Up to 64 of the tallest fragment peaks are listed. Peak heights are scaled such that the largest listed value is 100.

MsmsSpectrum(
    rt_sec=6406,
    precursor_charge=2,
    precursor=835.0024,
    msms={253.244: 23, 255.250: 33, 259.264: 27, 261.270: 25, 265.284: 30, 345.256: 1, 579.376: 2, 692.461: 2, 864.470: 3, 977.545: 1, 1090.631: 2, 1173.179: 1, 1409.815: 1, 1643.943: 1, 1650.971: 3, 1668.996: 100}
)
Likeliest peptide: (+304.21)-SIEETIIQK(+304.21)
How sure: probable
Alternatives: (+304.21)-SETELLLAGK(+304.21) (outside chance)
Another sequence also explains some of the peaks.
Modifications: a TMTpro tag on the N-terminus and a TMTpro tag on K9
Molecular formula: C62[13C]14H131N13[15N]4O23
Monoisotopic mass: 1667.9955 Da
Intensity explained: 43%
Bonds covered: 3 of 8
Precursor neutral mass: 1667.990 Da
Residues the ladder does not order: S1-T5, Q8-K9
What each peak is under the best match:
579.376 → y2
692.461 → y3
864.470 → b5
977.545 → b6
1090.631 → b7
1668.996 → precursor

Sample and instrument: Organism(s): Cricetulus griseus. Conditions of this sample: run type: fraction series; strain: CHO-K1 GS; material: cells; extract: tryptic peptides, high pH reversed-phase fraction; fraction: fraction 3. The digestion used trypsin. Recorded on timsTOF Pro.